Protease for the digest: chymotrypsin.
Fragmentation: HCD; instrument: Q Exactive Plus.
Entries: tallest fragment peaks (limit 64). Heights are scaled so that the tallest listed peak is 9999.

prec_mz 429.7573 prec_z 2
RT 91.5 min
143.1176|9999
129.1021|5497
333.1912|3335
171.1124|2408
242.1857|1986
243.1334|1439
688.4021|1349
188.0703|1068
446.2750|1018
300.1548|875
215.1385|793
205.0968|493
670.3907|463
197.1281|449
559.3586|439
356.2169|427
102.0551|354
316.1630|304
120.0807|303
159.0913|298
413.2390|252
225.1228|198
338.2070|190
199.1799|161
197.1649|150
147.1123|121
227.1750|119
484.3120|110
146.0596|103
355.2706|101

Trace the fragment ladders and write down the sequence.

The precursor's neutral mass is 857.500 Da, given m/z 429.7573 and charge 2+.

y ladder from the C-terminus, baseline water + proton = 19.018:
y1 205.0968: +186.0790 = W
y2 333.1912: +128.0944 = K
y3 446.2750: +113.0838 = L/I
y4 559.3586: +113.0836 = L/I
y5 688.4021: +129.0435 = E
How far from the last y ion to MH+? 170.11 = a mass that would fit A + V, or G + L/I

b ladder from the N-terminus, baseline proton = 1.007:
b2 171.1124: +170.1051 = a mass that would fit A + V, or G + L/I
b3 300.1548: +129.0424 = E
b4 413.2390: +113.0842 = L/I
Gap from the last b ion to MH+ - H2O: 427.26 = an unresolved gap

From these steps alone: <gap 170.1051>ELLKW. Mass does not tell L from I, so L stands for either.

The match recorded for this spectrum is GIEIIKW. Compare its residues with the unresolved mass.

The gap of 170.1051 is GI, calculated 170.106.
Its calculated mass is 857.501 Da, and the precursor gives 857.500.

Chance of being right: 0.99
Identified fragments: 102.0551 -> imm(E); 143.1176 -> a2; 159.0913 -> imm(W); 171.1124 -> b2; 199.1799 -> int(II-CO); 205.0968 -> y1; 215.1385 -> int(IE-CO); 225.1228 -> int(IE-H2O); 227.1750 -> int(II); 242.1857 -> int(IK); 243.1334 -> int(IE); 300.1548 -> b3; 316.1630 -> y2-NH3; 333.1912 -> y2; 338.2070 -> int(IEI-H2O); 355.2706 -> int(IIK); 356.2169 -> int(IEI); 413.2390 -> b4; 446.2750 -> y3; 484.3120 -> int(EIIK); 559.3586 -> y4; 670.3907 -> y5-H2O; 688.4021 -> y5